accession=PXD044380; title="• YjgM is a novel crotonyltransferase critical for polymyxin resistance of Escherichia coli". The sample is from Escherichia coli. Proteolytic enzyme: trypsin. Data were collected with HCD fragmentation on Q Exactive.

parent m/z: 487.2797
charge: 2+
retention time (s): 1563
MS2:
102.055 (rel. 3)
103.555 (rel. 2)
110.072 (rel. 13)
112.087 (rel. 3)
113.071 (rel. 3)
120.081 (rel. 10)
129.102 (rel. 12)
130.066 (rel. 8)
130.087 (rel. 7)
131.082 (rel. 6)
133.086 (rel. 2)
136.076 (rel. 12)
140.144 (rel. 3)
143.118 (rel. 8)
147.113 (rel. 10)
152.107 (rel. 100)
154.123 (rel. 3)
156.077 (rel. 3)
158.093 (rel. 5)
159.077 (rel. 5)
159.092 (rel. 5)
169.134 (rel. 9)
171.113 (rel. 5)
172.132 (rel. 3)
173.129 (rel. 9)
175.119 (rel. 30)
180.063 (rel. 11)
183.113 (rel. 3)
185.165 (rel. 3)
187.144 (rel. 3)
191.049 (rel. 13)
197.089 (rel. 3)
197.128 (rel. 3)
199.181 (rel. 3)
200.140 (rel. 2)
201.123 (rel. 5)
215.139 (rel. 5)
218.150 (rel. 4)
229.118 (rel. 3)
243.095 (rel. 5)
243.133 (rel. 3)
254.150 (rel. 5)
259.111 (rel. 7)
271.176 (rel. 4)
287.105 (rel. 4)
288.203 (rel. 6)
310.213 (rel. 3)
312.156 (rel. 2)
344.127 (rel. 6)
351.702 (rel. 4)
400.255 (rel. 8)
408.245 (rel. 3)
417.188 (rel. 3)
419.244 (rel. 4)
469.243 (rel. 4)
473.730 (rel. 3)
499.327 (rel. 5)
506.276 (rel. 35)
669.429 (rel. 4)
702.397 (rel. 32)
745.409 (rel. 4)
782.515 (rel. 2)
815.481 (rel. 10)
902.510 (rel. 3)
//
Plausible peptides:
  ASLK[Crotonyl]SMLR - 0.99
PTMs: crotonylation on K4 | Calculated monoisotopic mass: 972.5426 Da | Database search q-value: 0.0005 | Protein: Phosphogluconate dehydratase (edd, P0ADF7) | Precursor neutral mass: 972.545 Da | Order taken from the database: none
Explained peaks: y4 = 506.28 | y5 = 702.40 | y1 = 175.12 | y6 = 815.48 | a2 = 131.08 | y2 = 288.20 | b3-H2O = 254.15 | b2 = 159.08 | y1-NH3 = 158.09 | y3 = 419.24 | y5++ = 351.70 | y2-NH3 = 271.18 | y6++ = 408.25 | imm R-NH3 = 112.09 | y7 = 902.51